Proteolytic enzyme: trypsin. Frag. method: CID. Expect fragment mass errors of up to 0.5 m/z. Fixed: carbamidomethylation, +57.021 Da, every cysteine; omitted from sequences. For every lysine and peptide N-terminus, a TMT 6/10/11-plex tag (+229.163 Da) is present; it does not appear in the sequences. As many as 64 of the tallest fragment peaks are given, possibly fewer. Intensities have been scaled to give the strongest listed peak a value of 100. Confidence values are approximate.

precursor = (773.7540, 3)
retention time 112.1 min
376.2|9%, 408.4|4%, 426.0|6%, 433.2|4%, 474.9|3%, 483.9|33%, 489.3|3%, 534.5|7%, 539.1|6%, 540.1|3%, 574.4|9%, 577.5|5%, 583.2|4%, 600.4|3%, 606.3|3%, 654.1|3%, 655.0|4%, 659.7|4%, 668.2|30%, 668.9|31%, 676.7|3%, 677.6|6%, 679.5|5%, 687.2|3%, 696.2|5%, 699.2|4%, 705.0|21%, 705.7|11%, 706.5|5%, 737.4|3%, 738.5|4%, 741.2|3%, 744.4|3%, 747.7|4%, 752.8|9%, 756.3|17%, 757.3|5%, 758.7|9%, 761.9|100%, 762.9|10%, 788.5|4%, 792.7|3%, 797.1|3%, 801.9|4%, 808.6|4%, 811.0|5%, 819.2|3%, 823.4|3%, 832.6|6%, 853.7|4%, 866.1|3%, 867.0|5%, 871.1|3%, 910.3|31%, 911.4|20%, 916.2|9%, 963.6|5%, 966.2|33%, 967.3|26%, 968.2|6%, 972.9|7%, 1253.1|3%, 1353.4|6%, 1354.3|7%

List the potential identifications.
YFSLGLPTGSTPLGCYK
Confidence: 99%

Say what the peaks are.
y1 at 376.2, y6^2+ at 483.9, y2 at 539.1, b9-H2O^2+ at 574.4, y8^2+ at 577.5, b9^2+ at 583.2, y9^2+ at 606.3, b11-H2O^2+ at 668.2, y3 at 699.2, y11^2+ at 705.0, y12-H2O^2+ at 752.8, y4 at 756.3, y4 isotope at 757.3, y12^2+ at 761.9, b6 at 910.3, b6 isotope at 911.4, y6 at 966.2, y6 isotope at 967.3, b11 at 1353.4

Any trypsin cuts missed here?
It has none.

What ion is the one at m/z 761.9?
It is y12^2+ at m/z 761.9: the last 12 residues (LPTGSTPLGCYK), charge 2+.